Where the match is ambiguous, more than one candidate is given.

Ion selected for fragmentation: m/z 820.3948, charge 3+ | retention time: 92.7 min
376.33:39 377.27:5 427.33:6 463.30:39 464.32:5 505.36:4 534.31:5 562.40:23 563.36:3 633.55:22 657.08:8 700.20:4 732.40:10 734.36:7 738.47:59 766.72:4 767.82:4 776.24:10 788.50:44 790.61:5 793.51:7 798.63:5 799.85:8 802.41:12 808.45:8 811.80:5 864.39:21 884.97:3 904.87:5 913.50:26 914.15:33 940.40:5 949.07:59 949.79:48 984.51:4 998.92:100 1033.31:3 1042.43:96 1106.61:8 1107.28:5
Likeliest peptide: [+229.1629]-C[+57.0215]GSPSDSSTTEEMEVAVSK[+229.1629]
Confidence: probable
Formula: C94[13C]8H169N23[15N]2O40S2 | Calculated mass: 2458.1609 Da | Precursor mass error: +0.7 ppm | Intensity explained: 62% | Bonds covered: 8 of 18 | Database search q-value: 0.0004 | Source protein: RAC-beta serine/threonine-protein kinase (AKT2, P31751) | Location: 124-142 | Measured neutral mass: 2458.163 Da
Matched peaks:
376.33 39 y1
377.27 5 y1 isotope
427.33 6 unknown
463.30 39 y2
464.32 5 y2 isotope
505.36 4 unknown
534.31 5 b3
562.40 23 y3
563.36 3 y3 isotope
633.55 22 y4
657.08 8 unknown
700.20 4 unknown
732.40 10 y5
734.36 7 b12++
738.47 59 unknown
766.72 4 unknown
767.82 4 unknown
776.24 10 unknown
788.50 44 unknown
790.61 5 unknown
793.51 7 unknown
798.63 5 unknown
799.85 8 b13++
802.41 12 unknown
808.45 8 unknown
811.80 5 unknown
864.39 21 b14++
884.97 3 unknown
904.87 5 b15-H2O++
913.50 26 unknown
914.15 33 b15++
940.40 5 b16-H2O++
949.07 59 unknown
949.79 48 b16++
984.51 4 unknown
998.92 100 b17++
1033.31 3 unknown
1042.43 96 b18++
1106.61 8 unknown
1107.28 5 unknown

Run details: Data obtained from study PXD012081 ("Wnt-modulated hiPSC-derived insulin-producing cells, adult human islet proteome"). Organism: Homo sapiens. Protein digestion was performed with trypsin. Instrument: Orbitrap Fusion (fragmentation by CID). Expect fragment mass errors of up to 0.5 m/z.